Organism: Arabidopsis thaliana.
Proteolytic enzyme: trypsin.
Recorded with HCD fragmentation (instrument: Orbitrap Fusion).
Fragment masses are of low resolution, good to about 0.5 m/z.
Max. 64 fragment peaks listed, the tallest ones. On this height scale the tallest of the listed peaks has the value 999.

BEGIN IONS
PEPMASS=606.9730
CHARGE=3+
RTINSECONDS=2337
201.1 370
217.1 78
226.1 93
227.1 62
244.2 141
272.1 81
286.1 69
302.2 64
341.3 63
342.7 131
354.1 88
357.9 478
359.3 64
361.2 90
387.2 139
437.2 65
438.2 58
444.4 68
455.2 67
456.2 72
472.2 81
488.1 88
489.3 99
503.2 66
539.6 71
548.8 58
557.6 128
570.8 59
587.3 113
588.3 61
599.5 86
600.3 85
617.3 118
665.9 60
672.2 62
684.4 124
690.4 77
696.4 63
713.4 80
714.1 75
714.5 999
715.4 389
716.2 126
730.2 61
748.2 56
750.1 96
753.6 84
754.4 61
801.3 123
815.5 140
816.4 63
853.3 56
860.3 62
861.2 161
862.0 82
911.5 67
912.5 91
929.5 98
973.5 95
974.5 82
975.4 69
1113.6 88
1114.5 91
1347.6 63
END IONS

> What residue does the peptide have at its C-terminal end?
It is lysine (K).

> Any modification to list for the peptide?
The answer is no.

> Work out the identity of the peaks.
- y3 +TIK, 361.2
- y4 +Q, 489.3
- y5 +Q, 617.3
- y6 +P, 714.5
- y6 2+, 357.9
- y7 +T, 815.5
- y8 +N, 929.5
- y12, 1347.6
- b2 +TV, 201.1
- b3 +T, 302.2
- b4 +G, 359.3
- b5 +I, 472.2
- b6 +D, 587.3
- y6-H2O, 696.4
- y8-H2O, 911.5
- y8-NH3, 912.5
- y8-H2O 2+, 456.2
- y10-H2O, 1113.6
- b4-H2O, 341.3
- y6 iso1, 715.4
- y7 iso1, 816.4

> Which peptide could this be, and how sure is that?
  TVTGIDTSDNTPQQTIK: 99%

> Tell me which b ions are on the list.
b2, b3, b4, b5 and b6.

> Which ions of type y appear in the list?
y3, y4, y5, y6, y7, y8 and y12.

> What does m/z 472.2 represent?
Peak m/z 472.2 -> b5: the first 5 residues (TVTGI), charge 1+.